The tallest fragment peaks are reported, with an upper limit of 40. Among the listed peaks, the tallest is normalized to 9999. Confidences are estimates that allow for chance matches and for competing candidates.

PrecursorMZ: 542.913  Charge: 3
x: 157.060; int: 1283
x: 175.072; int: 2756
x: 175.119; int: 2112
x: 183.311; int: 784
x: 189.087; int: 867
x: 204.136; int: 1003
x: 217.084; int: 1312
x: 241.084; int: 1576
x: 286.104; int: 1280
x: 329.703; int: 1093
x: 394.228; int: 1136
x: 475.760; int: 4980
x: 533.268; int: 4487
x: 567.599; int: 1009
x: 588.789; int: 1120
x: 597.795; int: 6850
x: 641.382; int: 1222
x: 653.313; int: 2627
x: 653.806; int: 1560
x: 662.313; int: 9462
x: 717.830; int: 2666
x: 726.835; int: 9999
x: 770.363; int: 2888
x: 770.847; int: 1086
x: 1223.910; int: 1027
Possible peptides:
1. SSEEEDYEVVRER [very strong, 99%]
Mods: none | Matched intensity: 90% | Bond coverage: 9 of 12 | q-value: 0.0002 | From protein: Uncharacterized protein (RvY_19221-1, A0A1D1W8N4) | Position in protein: 311-323 | Taxon: Ramazzottius varieornatus | Measured neutral mass: 1625.717 Da | Residues whose order the peaks leave open: V9-E12
Peak assignments:
- y11^2, 726.835
- y10^2, 662.313
- y9^2, 597.795
- y7^2, 475.760
- y8^2, 533.268
- y12^2, 770.363
- b2, 175.072
- y11-H2O^2, 717.830
- y10-H2O^2, 653.313
- y1, 175.119
- y10-NH3^2, 653.806
- internal SE, 217.084
- b2-H2O, 157.060
- b3-H2O, 286.104
- y5-NH3, 641.382
- y6^2, 394.228
- y9-H2O^2, 588.789
- y5^2, 329.703
- internal SE-CO, 189.087

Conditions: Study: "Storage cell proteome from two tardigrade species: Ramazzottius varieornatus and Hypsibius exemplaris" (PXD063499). Species listed for the study: Ramazzottius varieornatus and Hypsibius exemplaris. Sample conditions: material: storage cells; treatment: starved 48 h. Digest: trypsin. Data were collected with HCD fragmentation on Orbitrap Exploris 480.